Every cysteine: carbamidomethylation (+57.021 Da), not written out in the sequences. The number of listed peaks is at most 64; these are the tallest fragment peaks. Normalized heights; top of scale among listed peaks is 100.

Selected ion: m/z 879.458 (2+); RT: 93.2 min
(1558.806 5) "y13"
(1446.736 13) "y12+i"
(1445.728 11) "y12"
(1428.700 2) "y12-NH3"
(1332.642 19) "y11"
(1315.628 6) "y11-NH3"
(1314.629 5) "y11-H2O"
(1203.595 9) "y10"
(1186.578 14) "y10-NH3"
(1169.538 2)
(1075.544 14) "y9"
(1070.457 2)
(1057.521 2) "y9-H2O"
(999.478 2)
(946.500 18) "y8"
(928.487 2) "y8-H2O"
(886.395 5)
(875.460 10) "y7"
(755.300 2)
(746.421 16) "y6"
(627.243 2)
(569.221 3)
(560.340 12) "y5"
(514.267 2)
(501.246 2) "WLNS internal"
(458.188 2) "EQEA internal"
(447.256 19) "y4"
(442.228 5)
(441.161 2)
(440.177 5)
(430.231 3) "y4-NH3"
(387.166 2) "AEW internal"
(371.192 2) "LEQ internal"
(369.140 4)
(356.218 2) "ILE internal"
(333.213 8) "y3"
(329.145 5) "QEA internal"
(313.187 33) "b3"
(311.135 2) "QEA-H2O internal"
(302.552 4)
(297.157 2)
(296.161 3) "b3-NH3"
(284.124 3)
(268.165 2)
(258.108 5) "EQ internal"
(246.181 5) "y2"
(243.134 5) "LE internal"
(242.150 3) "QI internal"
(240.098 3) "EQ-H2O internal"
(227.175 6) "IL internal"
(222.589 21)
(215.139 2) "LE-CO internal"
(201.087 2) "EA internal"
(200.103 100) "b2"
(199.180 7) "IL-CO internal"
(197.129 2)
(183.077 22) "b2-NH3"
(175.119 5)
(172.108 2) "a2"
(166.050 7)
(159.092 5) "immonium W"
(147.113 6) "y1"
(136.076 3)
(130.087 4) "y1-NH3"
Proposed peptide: AQILEQEAEWLNSVK
Probability correct: 99%
Modified residues: none | Calculated mass: 1756.8996 Da | Intensity explained: 83% | From protein: Galactokinase (KK1_000240, A0A151SH14) | Protein positions: 105-119 | Organism: Cajanus cajan | Measured neutral mass: 1756.901 Da

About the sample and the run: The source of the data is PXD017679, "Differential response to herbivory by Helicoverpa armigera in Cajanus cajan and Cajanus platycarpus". The biological material was derived from Cajanus cajan. Sample conditions: material: leaf. Cleavage enzyme: trypsin. Instrument for these spectra: Q Exactive HF.